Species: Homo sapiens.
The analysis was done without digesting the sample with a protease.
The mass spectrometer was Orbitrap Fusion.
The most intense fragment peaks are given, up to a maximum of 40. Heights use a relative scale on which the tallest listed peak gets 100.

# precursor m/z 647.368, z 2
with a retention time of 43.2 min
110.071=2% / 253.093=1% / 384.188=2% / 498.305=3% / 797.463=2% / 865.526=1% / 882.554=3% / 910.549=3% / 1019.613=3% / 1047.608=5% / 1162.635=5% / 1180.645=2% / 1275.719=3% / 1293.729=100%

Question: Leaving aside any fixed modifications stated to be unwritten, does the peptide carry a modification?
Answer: Negative.

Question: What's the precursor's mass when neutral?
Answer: Neutral mass = 2 × (m/z − 1.00728) = 1292.721 Da.

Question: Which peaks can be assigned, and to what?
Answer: 384.188 is y3; 498.305 is b4; 797.463 is b7; 910.549 is b8; 1047.608 is b9; 1162.635 is b10; 882.554 is a8; 1019.613 is a9; 1293.729 is precursor; 110.071 is imm(H)

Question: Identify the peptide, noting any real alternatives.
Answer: RIIDKNGIHDL
Reliability: very high, 99%

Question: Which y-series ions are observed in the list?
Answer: y3.